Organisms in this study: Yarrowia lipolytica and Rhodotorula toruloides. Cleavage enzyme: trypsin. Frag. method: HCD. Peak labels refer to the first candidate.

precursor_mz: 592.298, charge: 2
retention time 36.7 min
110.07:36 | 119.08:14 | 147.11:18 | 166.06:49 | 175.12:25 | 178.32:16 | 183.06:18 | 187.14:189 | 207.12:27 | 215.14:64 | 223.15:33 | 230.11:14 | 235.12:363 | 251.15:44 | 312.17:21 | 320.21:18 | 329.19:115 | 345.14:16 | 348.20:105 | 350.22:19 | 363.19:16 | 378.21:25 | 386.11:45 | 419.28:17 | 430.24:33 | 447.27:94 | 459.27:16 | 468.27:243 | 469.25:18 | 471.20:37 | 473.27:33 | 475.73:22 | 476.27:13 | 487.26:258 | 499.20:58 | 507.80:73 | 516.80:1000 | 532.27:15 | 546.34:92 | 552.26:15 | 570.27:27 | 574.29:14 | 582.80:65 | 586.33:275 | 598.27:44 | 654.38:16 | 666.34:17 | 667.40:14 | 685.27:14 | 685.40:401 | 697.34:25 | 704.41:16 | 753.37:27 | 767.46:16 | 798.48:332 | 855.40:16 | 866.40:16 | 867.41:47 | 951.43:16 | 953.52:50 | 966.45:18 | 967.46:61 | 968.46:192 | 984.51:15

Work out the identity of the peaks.
y1+ +R = 175.12 | y3+ +PG = 329.19 | y4+ +T = 430.24 | y5+ +G = 487.26 | y6+ +V = 586.33 | y7+ +V = 685.40 | y8+ +I = 798.48 | y9++ +H = 468.27 | y10++ +P = 516.80 | b3+ +C(+47.98)PH = 386.11 | b4+ +I = 499.20 | b5+ +V = 598.27 | b6+ +V = 697.34 | b8+ +GT = 855.40 | y3-NH3+ = 312.17 | y5-H2O+ = 469.25 | y9-H2O++ = 459.27 | y10-H2O++ = 507.80 | a4+ = 471.20 | a5+ = 570.27 | PH-CO internal = 207.12 | HI-CO internal = 223.15 | PH internal = 235.12 | HI internal = 251.15 | PHI internal = 348.20 | HIV internal = 350.22 | PHIV internal = 447.27 | PHIVV internal = 546.34 | immonium H = 110.07

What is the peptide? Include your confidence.
C(+47.98)PHIVVGTPGR
Certainty: strong, 90%

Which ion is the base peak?
You are looking at y10++ at m/z 516.80, which corresponds to the last 10 residues (PHIVVGTPGR), charge 2+.

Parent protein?
ATP-dependent RNA helicase SUB2 (RHTO0S_05e02608g, A0A061B046, Rhodotorula toruloides), residues 180 to 190; number of other genes with the same peptide: 3.

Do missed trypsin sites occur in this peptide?
None.

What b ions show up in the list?
b3, b4, b5, b6 and b8.